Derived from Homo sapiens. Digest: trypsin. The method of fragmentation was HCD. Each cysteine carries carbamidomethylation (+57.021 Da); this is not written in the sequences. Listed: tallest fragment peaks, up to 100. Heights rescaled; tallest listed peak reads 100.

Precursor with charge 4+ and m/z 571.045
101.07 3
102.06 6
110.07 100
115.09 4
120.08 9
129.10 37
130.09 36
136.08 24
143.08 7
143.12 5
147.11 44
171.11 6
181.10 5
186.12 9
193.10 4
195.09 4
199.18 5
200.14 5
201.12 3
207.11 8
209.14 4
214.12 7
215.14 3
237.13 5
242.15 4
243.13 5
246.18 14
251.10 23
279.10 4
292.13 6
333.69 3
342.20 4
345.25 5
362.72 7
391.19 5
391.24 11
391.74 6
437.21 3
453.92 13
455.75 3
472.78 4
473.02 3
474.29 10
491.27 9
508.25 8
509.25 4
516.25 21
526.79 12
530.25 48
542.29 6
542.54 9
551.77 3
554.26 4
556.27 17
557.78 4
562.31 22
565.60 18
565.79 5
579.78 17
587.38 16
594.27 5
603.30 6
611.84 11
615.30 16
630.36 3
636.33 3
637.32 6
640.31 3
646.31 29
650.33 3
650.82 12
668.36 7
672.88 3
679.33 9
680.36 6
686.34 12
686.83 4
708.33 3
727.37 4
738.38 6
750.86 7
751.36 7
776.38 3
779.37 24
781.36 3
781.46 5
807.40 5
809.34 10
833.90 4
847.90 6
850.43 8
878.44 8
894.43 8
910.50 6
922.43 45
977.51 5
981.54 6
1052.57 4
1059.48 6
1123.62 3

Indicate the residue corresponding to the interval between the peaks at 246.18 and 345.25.
A gap of 99.07 fits valine (V), residue mass 99.07.

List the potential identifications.
1. DYDSRTALHVAAAEGHIEVVK, probability 99%

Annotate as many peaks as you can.
147.11 -> y1 +K, 246.18 -> y2 +V, 345.25 -> y3 +V, 474.29 -> y4 +E, 587.38 -> y5 +I, 362.72 -> y6^2 +H, 242.15 -> y6^3, 781.46 -> y7 +G, 910.50 -> y8 +E, 455.75 -> y8^2, 981.54 -> y9 +A, 491.27 -> y9^2, 1052.57 -> y10 +A, 526.79 -> y10^2, 1123.62 -> y11 +A, 562.31 -> y11^2, 611.84 -> y12^2 +V, 453.92 -> y13^3 +H, 668.36 -> y19^3, 542.29 -> y20^4 +Y, 279.10 -> b2 +DY, 809.34 -> b7, 922.43 -> b8 +L, 1059.48 -> b9 +H, 530.25 -> b9^2, 579.78 -> b10^2 +V, 615.30 -> b11^2 +A, 650.82 -> b12^2 +A, 750.86 -> b14^2 +AE, 779.37 -> b15^2 +G, 847.90 -> b16^2 +H, 565.60 -> b16^3, 603.30 -> b17^3 +I, 646.31 -> b18^3 +E, 679.33 -> b19^3 +V, 129.10 -> y1-H2O, 130.09 -> y1-NH3, 251.10 -> a2, 894.43 -> a8, 115.09 -> AA-CO internal, 143.08 -> AA internal, 143.12 -> VA-CO internal, 171.11 -> VA internal, 195.09 -> GH internal, 209.14 -> HV-CO internal, 214.12 -> AAA internal, 215.14 -> IE-CO internal, 237.13 -> HV internal, 243.13 -> IE internal, 342.20 -> IEV internal, 437.21 -> EGHI internal, 102.06 -> imm. E, 110.07 -> imm. H, 136.08 -> imm. Y, 542.54 -> y20^4 M+1, 751.36 -> b14^2 M+1